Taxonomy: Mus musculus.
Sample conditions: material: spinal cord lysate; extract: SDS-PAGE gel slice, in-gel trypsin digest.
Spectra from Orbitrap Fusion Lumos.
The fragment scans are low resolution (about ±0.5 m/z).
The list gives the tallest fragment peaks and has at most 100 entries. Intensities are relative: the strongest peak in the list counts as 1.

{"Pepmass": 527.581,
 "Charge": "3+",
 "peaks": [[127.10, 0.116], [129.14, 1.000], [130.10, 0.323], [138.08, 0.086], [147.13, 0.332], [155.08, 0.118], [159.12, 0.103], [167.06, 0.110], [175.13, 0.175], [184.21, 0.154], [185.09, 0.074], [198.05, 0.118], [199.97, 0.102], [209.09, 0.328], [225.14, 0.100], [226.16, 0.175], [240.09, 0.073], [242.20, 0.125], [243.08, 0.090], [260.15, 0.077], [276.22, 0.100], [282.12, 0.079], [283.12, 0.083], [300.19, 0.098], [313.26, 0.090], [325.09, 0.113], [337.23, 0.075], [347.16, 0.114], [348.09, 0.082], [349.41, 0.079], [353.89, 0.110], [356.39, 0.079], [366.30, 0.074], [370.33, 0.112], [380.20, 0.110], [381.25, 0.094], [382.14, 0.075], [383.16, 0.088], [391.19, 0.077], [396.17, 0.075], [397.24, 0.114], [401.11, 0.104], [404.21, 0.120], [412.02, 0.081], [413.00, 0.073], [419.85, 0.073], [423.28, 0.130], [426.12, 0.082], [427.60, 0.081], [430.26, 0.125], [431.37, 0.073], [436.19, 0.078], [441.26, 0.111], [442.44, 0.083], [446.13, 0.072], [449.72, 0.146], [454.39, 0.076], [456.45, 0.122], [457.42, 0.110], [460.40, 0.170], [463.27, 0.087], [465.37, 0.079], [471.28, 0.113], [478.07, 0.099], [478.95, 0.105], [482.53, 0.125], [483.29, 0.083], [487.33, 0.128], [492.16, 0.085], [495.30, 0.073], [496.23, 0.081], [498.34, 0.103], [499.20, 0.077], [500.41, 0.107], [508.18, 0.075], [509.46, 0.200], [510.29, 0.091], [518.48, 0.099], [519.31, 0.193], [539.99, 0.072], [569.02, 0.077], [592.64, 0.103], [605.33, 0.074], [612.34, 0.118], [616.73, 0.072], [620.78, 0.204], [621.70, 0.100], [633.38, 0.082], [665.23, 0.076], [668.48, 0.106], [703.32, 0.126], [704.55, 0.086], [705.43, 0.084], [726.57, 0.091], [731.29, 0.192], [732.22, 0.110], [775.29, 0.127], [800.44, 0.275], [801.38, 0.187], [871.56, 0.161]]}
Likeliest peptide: NKGPSKAPS[+79.9663]DDGSLK (prob. 0.98)
Elemental formula: C62H106N19O27P; Share of listed intensity explained: 21%; Source protein: Unconventional myosin-XVIIIa (Myo18a, Q9JMH9); Species: Mus musculus
Annotation: y1-H2O = 129.14; y1 = 147.13; b2-H2O = 225.14; b3-H2O = 282.12; b3 = 300.19; y3 = 347.16; b4 = 397.24; y4 = 404.21; y9-H3PO4++ = 436.19; y8++ = 449.72; y5 = 519.31; b12-H3PO4++ = 569.02; b6 or b13-H3PO4++ = 612.34